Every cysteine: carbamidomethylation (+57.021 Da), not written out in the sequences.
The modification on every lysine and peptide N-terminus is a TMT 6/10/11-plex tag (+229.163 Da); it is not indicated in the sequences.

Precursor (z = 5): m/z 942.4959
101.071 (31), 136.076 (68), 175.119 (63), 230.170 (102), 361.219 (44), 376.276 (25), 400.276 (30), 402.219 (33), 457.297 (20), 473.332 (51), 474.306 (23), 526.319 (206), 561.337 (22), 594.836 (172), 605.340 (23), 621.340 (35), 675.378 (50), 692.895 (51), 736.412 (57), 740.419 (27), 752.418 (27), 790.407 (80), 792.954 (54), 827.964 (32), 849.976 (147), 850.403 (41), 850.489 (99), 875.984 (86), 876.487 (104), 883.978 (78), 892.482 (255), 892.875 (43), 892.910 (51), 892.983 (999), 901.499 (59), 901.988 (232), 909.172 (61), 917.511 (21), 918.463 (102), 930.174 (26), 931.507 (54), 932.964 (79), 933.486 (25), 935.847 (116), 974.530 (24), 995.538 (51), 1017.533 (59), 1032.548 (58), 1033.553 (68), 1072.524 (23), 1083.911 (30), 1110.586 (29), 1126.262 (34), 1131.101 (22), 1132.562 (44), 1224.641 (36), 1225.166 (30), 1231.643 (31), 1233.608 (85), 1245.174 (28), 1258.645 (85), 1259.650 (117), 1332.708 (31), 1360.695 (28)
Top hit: GDSPASSKPVSINYQTEIDKPSQMQVTDVQDNSISVR (0.99)
Modified residues: only the fixed ones; Elemental formula: C192[13C]12H334N51[15N]3O70S; Calculated mass: 4707.4270 Da; Precursor mass error: +3.4 ppm; Share of listed intensity explained: 33%; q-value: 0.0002; Source protein: Fibronectin (Fn1, P04937); Protein positions: 1615-1651; Residues the ladder does not order: G1-D2, S3-K8, P9-V10, T16-E17, I18-D19, P21-Q25, S35-V36
Interpreted peaks:
175.12  y1
361.22  y3
474.31  y4
561.34  y5
675.38  y6
790.41  y7
918.46  y8
1017.53  y9
1132.56  y10
1233.61  y11
1131.10  y18(2+)
402.22  b2
594.84  b8(2+)
692.90  b10(2+)
736.41  b11(2+)
792.95  b12(2+)
849.98  b13(2+)
931.51  b14(2+)
995.54  b15(2+)
1110.59  b17(2+)
1224.64  b19(2+)
935.85  b20(3+)
1126.26  b25(3+)
101.07  Q immonium
136.08  Y immonium
230.17  tag ion

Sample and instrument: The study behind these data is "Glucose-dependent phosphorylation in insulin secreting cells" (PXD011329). Sample source (organism): Rattus norvegicus. Sample conditions: strain: INS-1E; material: cell lysate; medium: Krebs-Ringer bicarbonate HEPES buffer; extract: TiO2 phosphopeptide-enriched; multiplexed conditions: high glucose 16.7 mM and low glucose 2.5 mM at 5, 30 and 60 min. Digestion enzyme: trypsin. The instrument was LTQ Orbitrap Elite.